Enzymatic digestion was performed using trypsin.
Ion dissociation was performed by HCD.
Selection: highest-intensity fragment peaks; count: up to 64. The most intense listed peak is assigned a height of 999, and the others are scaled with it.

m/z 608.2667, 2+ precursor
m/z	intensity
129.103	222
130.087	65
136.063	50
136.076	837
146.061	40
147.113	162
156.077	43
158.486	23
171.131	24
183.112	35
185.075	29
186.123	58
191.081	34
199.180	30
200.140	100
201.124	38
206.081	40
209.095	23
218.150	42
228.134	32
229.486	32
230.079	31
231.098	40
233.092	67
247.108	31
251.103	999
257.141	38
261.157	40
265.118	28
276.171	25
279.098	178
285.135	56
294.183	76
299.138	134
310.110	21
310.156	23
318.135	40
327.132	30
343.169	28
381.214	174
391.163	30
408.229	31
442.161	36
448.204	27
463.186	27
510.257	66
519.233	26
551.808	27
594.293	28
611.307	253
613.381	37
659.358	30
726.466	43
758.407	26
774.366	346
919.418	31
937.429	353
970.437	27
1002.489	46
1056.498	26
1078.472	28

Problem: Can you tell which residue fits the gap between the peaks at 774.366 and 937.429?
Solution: The step is 163.063; tyrosine (Y) has residue mass 163.063 and matches it.

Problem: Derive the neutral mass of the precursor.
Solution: Subtract 1.00728 from the m/z and multiply the result by 2: 1214.519 Da.

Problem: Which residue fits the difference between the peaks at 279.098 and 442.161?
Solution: The observed gap, 163.063, agrees with the residue mass of tyrosine (Y), 163.063.

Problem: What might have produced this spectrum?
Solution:
1. DYYYTESFK (99%)

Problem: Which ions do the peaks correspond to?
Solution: 129.103 (y1-H2O+), 130.087 (y1-NH3+), 136.076 (imm. Y), 147.113 (y1+), 231.098 (int(TE)), 247.108 (int(YT-H2O)), 251.103 (a2+), 265.118 (int(YT)), 276.171 (y2-H2O+), 279.098 (b2+), 294.183 (y2+), 299.138 (int(YY-CO)), 327.132 (int(YY)), 381.214 (y3+), 442.161 (b3+), 510.257 (y4+), 611.307 (y5+), 774.366 (y6+), 919.418 (y7-H2O+), 937.429 (y7+)

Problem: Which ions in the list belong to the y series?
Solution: y1, y2, y3, y4, y5, y6 and y7.